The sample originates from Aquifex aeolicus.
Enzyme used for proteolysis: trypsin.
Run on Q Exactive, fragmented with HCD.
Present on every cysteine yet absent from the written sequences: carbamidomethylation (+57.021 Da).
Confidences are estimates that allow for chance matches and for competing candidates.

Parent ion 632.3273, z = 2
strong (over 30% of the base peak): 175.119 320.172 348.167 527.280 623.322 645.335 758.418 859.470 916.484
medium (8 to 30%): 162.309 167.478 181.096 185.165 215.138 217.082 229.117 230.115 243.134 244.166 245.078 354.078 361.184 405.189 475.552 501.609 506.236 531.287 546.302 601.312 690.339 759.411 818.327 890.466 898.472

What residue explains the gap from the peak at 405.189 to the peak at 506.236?
The separation is 101.047, consistent with threonine (T) at residue mass 101.048.

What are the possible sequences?
(-17.03)-QVHGTINGIGER [confident, 99%]

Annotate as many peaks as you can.
- y1, 175.119
- y3, 361.184
- y5, 531.287
- y6, 645.335
- y7, 758.418
- y8, 859.470
- y9, 916.484
- y10(2+), 527.280
- b3, 348.167
- b4, 405.189
- b5, 506.236
- y9-18, 898.472
- b6-18, 601.312
- a3, 320.172
- precursor-18(2+), 623.322
- int(TI), 215.138

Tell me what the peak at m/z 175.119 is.
The identity of the m/z 175.119 peak is y1: the last residue (R), charge 1+.

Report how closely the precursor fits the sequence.
Theoretical m/z 632.3257; mass error +2.6 ppm.

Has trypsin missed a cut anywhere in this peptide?
Missed sites: 0.

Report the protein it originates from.
(R)-citramalate synthase (cimA, O66682), residues 229 to 240.